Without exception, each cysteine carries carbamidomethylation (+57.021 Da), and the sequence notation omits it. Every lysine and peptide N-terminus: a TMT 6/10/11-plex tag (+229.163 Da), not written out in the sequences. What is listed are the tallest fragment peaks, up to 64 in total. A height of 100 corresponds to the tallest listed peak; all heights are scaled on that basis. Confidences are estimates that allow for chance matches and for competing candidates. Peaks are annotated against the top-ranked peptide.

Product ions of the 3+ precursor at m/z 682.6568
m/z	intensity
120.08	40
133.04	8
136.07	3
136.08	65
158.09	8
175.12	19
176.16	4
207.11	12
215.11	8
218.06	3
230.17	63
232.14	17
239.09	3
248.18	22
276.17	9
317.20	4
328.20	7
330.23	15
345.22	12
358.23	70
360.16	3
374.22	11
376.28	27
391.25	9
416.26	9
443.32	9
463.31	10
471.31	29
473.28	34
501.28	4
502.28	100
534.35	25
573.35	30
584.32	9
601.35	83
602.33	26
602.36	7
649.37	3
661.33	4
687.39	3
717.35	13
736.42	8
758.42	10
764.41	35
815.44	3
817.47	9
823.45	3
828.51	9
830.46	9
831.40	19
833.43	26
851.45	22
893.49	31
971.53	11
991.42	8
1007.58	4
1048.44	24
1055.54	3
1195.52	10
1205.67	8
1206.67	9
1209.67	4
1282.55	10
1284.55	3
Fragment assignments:
| m/z | ion |
|---|---|
| 175.12 | y1 |
| 232.14 | y2 |
| 345.22 | y3 |
| 416.26 | y4 |
| 473.28 | y5 |
| 602.33 | y6 |
| 717.35 | y7 |
| 831.40 | y8 |
| 991.42 | y9 |
| 1048.44 | y10 |
| 1195.52 | y11 |
| 1282.55 | y12 |
| 317.20 | b1 |
| 374.22 | b2 |
| 502.28 | b3 |
| 601.35 | b4 |
| 764.41 | b5 |
| 851.45 | b6 |
| 1055.54 | b8 |
| 158.09 | y1-NH3 |
| 215.11 | y2-NH3 |
| 328.20 | y3-NH3 |
| 833.43 | b6-H2O |
| 573.35 | a4 |
| 736.42 | a5 |
| 823.45 | a6 |
| 218.06 | internal GC |
| 120.08 | immonium F |
| 133.04 | immonium C(cam) |
| 136.08 | immonium Y |
| 230.17 | whole tag |
What it could be:
#1 SGQVYSFGCNDEGALGR (prob. 0.99)
Elemental formula: C83[13C]4H133N24[15N]O30S; Monoisotopic mass: 2044.9475 Da; Precursor error: +0.5 ppm; Explained intensity: 65%; Bond coverage: 16 of 16; From protein: Regulator of chromosome condensation (RCC1, P18754); Residues: 85-101; Organism: Homo sapiens; Measured neutral mass: 2044.949 Da
Further peaks fit a co-eluting peptide: QIPFDASK, 2+, precursor 682.40. Ions: y1 376.28, y2 463.31, b2 471.31, y3 534.35, y4 649.37, b5 830.46, y6 893.49

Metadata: organism=Homo sapiens. Recorded for this sample: material: lung tissue; clinical group: never-smoker lung adenocarcinoma without EGFR or ALK alteration; extract: tryptic peptides, high-pH reversed-phase fraction, global proteome; fraction: 6. Enzyme used for proteolysis: trypsin. The mass spectrometer used was Q Exactive, with HCD as the fragmentation method.